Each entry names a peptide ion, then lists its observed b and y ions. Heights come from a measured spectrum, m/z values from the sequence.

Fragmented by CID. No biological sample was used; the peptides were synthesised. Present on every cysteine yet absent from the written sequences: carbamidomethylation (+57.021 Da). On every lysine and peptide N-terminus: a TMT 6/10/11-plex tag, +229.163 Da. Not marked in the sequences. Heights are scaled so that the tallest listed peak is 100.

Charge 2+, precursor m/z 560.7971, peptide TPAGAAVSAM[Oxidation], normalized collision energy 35
166.053,15.7 [y1+] | 237.090,12.9 [y2+] | 324.122,60.0 [y3+] | 331.218,10.0 [b1+] |
423.191,12.9 [y4+] | 494.228,8.6 [y5+] | 499.308,5.7 [b3+] | 556.329,1.4 [b4+] |
622.286,2.9 [y7+] | 627.366,10.0 [b5+] | 698.403,18.6 [b6+] | 790.376,8.6 [y9+] |
797.472,100.0 [b7+] | 884.504,22.9 [b8+] | 955.541,44.3 [b9+]

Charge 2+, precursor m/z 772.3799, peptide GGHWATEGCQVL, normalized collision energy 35
481.272,4.0 [b3+] | 484.743,2.0 [b7++] | 513.254,3.0 [b8++] | 576.281,2.0 [y5+] |
593.269,5.0 [b9++] | 657.298,79.0 [b10++] | 667.351,6.0 [b4+] | 705.324,2.0 [y6+] |
706.833,100.0 [b11++] | 738.388,10.0 [b5+] | 806.371,4.0 [y7+] | 839.436,6.0 [b6+] |
877.408,2.0 [y8+] | 968.479,11.0 [b7+] | 1025.500,3.0 [b8+] | 1063.488,2.0 [y9+] |
1185.531,3.0 [b9+]

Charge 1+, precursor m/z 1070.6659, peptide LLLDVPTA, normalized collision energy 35
343.254,3.0 [b1+] | 456.338,7.0 [b2+] | 569.422,7.0 [b3+] | 684.449,100.0 [b4+] |
783.518,98.0 [b5+] | 880.570,3.0 [b6+] | 981.618,4.0 [b7+]

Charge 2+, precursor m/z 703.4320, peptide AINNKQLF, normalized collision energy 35
301.207,18.0 [b1+] | 414.291,15.0 [b2+] | 496.790,1.0 [y6++] | 500.321,21.0 [b5++] |
528.334,9.0 [b3+] | 553.332,2.0 [y7++] | 564.351,100.0 [b6++] | 620.893,70.0 [b7++] |
642.377,12.0 [b4+] | 764.487,8.0 [y4+] | 878.530,9.0 [y5+] | 992.573,21.0 [y6+] |
999.635,3.0 [b5+] | 1105.657,18.0 [y7+] | 1127.694,1.0 [b6+]

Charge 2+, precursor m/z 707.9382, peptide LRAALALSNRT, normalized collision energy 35
276.167,1.3 [y2+] | 343.254,5.2 [b1+] | 390.210,1.3 [y3+] | 413.279,3.9 [b6++] |
458.764,5.2 [y9++] | 469.821,7.8 [b7++] | 477.242,3.9 [y4+] | 499.355,13.0 [b2+] |
513.337,6.5 [b8++] | 536.815,5.2 [y10++] | 570.393,13.0 [b3+] | 590.326,7.8 [y5+] |
641.430,13.0 [b4+] | 648.409,100.0 [b10++] | 661.363,9.1 [y6+] | 754.514,3.9 [b5+] |
774.447,3.9 [y7+] | 825.551,10.4 [b6+] | 845.484,10.4 [y8+] | 916.521,24.7 [y9+] |
938.635,11.7 [b7+] | 1025.667,10.4 [b8+] | 1139.710,10.4 [b9+]

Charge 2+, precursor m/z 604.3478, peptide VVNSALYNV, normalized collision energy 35
232.129,20.6 [y2+] | 329.239,2.2 [b1+] | 395.193,26.1 [y3+] | 428.307,3.3 [b2+] |
508.277,8.7 [y4+] | 542.350,5.4 [b3+] | 579.314,3.3 [y5+] | 629.382,2.2 [b4+] |
700.419,22.8 [b5+] | 780.389,2.2 [y7+] | 813.503,100.0 [b6+] | 976.567,75.0 [b7+]

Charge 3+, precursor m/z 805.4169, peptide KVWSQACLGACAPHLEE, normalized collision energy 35
343.752,4.0 [b2++] | 348.172,2.0 [y6++] | 436.792,4.0 [b3++] | 480.308,4.0 [b4++] |
527.246,4.0 [y4+] | 544.337,18.0 [b5++] | 579.855,18.0 [b6++] | 587.428,6.0 [b1+] |
624.299,30.0 [y5+] | 659.871,42.0 [b7++] | 686.497,2.0 [b2+] | 695.336,8.0 [y6+] |
716.413,40.0 [b8++] | 728.321,2.0 [y13++] | 744.924,40.0 [b9++] | 771.837,8.0 [y14++] |
780.442,38.0 [b10++] | 855.367,8.0 [y7+] | 860.457,54.0 [b11++] | 872.576,4.0 [b3+] |
895.976,100.0 [b12++] | 926.404,4.0 [y8+] | 944.502,2.0 [b13++] | 983.425,16.0 [y9+] |
1013.032,10.0 [b14++] | 1087.666,2.0 [b5+] | 1096.509,6.0 [y10+] | 1158.703,4.0 [b6+] |
1256.540,4.0 [y11+] | 1327.577,2.0 [y12+]

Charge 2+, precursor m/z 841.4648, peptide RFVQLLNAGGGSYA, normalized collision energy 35
253.118,2.0 [y2+] | 340.150,3.0 [y3+] | 386.271,7.0 [b1+] | 511.215,5.0 [y6+] |
533.340,5.0 [b2+] | 550.843,28.0 [b7++] | 582.252,7.0 [y7+] | 586.361,20.0 [b8++] |
614.872,18.0 [b9++] | 632.408,14.0 [b3+] | 643.383,21.0 [b10++] | 671.893,39.0 [b11++] |
696.295,12.0 [y8+] | 715.409,93.0 [b12++] | 760.467,24.0 [b4+] | 796.941,100.0 [b13++] |
809.379,27.0 [y9+] | 873.551,20.0 [b5+] | 922.463,3.0 [y10+] | 986.635,37.0 [b6+] |
1050.521,3.0 [y11+] | 1100.678,23.0 [b7+] | 1149.590,1.0 [y12+] | 1171.715,18.0 [b8+] |
1228.736,10.0 [b9+] | 1285.758,4.0 [b10+] | 1342.779,4.0 [b11+] | 1429.811,7.0 [b12+]